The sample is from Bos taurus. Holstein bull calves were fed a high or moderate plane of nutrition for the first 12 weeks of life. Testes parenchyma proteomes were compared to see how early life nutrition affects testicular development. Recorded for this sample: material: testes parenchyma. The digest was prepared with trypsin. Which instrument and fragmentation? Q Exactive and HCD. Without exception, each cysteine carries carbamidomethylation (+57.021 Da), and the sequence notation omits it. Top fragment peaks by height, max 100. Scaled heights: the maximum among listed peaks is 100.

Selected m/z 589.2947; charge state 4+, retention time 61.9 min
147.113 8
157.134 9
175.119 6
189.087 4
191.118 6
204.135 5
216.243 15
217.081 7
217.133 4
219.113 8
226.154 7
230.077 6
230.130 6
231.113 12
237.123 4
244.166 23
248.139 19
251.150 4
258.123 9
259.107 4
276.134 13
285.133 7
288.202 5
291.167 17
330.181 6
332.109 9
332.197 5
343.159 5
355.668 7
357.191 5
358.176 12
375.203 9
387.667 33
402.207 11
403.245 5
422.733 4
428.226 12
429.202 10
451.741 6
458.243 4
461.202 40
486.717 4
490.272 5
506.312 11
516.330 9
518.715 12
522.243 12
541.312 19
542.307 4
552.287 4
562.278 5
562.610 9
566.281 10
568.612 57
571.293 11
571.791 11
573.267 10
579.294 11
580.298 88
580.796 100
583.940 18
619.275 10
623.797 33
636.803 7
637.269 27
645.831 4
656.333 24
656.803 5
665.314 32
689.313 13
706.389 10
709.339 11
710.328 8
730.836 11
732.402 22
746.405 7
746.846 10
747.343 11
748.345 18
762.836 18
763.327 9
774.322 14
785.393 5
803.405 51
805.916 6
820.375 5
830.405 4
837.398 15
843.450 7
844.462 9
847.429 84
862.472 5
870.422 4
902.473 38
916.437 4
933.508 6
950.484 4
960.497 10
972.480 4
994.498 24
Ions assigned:
mz,ion
175.119,y1
288.202,y2
706.389,y6
843.450,y7
972.480,y8
579.294,y10++
636.803,y11++
665.314,y12++
746.846,y13++
506.312,b5
862.472,b9
656.803,y12-NH3++
844.462,b9-H2O
422.733,b9-H2O++
747.343,b15-H2O++
916.437,b18-NH3++
157.134,a2
785.393,parent+++
Best hit: ALLHAPTGTYGDGQEHSISMIR
Posterior probability: 90%
Bonds covered: 10 of 21
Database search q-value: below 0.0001
Organism: Bos taurus
Likely co-fragmented peptide: RVFITDDFHDM[+15.9949]MPK, 3+, precursor 589.95. Ions: y1 147.113, y2 244.166, y3 375.203, b3 403.245, b4 516.330, y4 522.243, y5 637.269, b6 732.402, y6 774.322, b7 847.429, b8 994.498